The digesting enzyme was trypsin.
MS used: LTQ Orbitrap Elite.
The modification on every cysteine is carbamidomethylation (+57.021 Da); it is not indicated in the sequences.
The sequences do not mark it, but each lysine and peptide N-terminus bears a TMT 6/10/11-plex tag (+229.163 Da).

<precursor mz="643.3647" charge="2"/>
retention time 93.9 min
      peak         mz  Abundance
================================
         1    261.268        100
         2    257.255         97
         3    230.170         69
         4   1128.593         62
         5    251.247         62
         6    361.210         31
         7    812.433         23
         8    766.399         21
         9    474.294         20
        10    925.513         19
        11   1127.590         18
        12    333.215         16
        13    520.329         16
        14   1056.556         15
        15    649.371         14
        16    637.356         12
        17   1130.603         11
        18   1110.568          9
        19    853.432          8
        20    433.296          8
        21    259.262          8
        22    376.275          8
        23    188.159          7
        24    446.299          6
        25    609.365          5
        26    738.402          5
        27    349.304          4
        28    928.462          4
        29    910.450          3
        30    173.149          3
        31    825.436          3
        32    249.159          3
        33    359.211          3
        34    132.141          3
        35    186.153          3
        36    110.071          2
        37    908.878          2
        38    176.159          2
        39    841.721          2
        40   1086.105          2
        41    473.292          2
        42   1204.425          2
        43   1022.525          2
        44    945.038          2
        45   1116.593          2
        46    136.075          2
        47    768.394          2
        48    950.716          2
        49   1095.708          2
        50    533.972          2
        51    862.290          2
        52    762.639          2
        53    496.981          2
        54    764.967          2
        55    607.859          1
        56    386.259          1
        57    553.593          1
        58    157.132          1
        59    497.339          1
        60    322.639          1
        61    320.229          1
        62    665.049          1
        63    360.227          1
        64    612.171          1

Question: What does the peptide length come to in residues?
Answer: Residues: 7.

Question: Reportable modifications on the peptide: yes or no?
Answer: No, there is none to report.

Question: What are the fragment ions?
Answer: y1 +K 376.28; y2 +G 433.30; y3 +S 520.33; y4 +E 649.37; y5 +Y 812.43; y6 +L 925.51; b1 +M 361.21; b2 +L 474.29; b3 +Y 637.36; b4 +E 766.40; b5 +S 853.43; b6 +G 910.45; a1 333.22; a2 446.30; a3 609.37; a4 738.40; a5 825.44; imm(Y) 136.08; cleaved tag 230.17

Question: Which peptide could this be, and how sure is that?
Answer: MLYESGK
ID confidence: firm, 99%
Also possible: -

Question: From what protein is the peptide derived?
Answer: S-methyl-5'-thioadenosine phosphorylase (MGAL_10B008149, A0A8B6EJH7), residues 146 to 152.